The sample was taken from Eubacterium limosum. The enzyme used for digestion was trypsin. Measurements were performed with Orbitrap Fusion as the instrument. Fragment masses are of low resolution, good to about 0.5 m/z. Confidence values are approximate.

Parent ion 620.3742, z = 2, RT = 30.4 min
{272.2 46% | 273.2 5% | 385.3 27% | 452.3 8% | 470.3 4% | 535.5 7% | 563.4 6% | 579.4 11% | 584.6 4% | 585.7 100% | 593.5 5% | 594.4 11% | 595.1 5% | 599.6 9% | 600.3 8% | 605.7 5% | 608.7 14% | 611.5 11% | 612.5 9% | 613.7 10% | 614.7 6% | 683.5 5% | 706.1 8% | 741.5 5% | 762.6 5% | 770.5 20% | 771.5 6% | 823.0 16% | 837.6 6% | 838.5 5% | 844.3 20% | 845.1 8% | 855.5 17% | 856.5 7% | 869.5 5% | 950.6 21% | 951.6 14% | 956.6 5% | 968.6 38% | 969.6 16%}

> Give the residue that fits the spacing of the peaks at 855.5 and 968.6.
It works out to 113.1, which fits leucine or isoleucine (L/I) (residue mass 113.1).

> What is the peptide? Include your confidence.
#1 GIISVSANIIPR, almost certain, 99%

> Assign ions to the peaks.
272.2 y2, 385.3 y3, 683.5 y6, 770.5 y7, 869.5 y8, 956.6 y9, 535.5 y10(2+), 470.3 b5, 855.5 b9, 968.6 b10, 594.4 y5-H2O, 452.3 b5-H2O, 837.6 b9-H2O, 950.6 b10-H2O, 600.3 a7, 611.5 prec-H2O(2+), 771.5 y7 isotope, 856.5 b9 isotope, 969.6 b10 isotope

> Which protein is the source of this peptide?
4-hydroxy-tetrahydrodipicolinate synthase (dapA, A0ABT5UQN0), residues 203 to 214.

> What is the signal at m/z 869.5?
mz=869.5; ion=y8; description=the last 8 residues (VSANIIPR), charge 1+

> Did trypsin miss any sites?
None were missed.

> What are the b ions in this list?
b5, b9 and b10.